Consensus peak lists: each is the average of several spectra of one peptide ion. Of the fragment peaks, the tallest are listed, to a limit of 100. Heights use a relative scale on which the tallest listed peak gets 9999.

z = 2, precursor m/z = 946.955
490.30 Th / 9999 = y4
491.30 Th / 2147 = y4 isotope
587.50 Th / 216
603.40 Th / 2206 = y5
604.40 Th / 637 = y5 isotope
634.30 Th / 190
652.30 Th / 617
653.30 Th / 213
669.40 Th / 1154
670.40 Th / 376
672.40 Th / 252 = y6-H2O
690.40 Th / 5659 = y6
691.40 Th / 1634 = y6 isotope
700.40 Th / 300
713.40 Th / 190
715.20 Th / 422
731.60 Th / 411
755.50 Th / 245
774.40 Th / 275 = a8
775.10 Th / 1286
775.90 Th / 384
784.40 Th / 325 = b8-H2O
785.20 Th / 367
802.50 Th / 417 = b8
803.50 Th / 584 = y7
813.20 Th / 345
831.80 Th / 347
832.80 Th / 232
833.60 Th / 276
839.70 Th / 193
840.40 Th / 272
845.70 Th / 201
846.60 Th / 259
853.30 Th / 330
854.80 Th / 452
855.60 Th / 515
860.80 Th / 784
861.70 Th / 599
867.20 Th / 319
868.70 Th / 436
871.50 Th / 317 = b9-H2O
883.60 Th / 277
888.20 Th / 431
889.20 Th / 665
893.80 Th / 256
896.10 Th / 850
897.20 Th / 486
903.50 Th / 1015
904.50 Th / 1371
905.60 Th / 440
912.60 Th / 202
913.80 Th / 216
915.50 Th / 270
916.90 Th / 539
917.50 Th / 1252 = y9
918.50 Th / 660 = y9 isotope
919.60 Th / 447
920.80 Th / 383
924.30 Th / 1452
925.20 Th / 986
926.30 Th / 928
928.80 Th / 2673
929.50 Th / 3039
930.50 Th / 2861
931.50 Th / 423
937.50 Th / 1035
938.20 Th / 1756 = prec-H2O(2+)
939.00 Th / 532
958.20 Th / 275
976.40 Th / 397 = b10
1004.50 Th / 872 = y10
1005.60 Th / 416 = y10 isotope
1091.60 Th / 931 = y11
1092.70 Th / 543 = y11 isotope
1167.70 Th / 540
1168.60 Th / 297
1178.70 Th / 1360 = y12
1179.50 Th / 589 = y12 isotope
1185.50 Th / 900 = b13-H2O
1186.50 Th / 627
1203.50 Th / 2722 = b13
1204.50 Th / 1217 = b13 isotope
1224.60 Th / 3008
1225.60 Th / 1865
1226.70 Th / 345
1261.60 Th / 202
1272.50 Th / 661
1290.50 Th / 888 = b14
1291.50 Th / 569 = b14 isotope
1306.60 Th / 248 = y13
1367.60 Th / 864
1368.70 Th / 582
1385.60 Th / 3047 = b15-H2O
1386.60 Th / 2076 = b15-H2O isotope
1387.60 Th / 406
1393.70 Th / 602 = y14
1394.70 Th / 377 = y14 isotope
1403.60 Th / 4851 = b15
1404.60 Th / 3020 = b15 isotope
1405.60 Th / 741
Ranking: {"ALGEESQSSSGGISLPMSR": "very strong"}
Chemical formula: C76H129N23O31S; Monoisotopic mass: 1891.8946 Da; Cleavages seen: 10 of 18; From protein: Mas-related G-protein coupled receptor member G (Mrgprg, Q7TN39); Taxon: Rattus norvegicus; Residues the ladder does not order: A1-E5, P16-R19

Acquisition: organism=Rattus norvegicus. The peptide ions were fragmented by CID. Fragment m/z values are accurate only to about 0.5.